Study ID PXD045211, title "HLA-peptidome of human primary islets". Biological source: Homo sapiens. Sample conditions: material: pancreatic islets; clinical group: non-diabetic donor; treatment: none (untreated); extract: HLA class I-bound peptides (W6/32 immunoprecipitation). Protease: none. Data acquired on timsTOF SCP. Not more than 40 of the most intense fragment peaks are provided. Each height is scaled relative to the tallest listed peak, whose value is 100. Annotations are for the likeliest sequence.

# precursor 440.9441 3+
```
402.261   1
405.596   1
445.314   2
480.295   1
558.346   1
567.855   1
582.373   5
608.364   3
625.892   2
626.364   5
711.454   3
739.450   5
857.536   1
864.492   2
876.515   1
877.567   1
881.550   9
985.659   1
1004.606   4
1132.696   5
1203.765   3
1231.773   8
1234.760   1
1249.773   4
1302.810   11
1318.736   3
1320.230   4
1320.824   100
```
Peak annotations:
| m/z | ion |
|---|---|
| 445.314 | y4 |
| 582.373 | y5 +H |
| 626.364 | b6 |
| 739.450 | b7 +I |
| 876.515 | b8 +H |
| 1004.606 | b9 +K |
| 1132.696 | b10 +K |
| 1231.773 | b11 +V |
| 480.295 | b4-H2O |
| 608.364 | b6-H2O |
| 558.346 | b10-NH3^2+ |
| 711.454 | a7 |
| 1203.765 | a11 |
| 1320.824 | precursor |
What it could be: {"ELRVAGIHKKVA": "99%"}
Molecular formula: C59H105N19O15 | Explained intensity: 78% | Cleavages seen: 6 of 11 | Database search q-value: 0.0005 | Protein: Large ribosomal subunit protein eL13 (RPL13, P26373) | Organism: Homo sapiens | Neutral mass: 1319.810 Da | Residues whose order the peaks leave open: E1-G6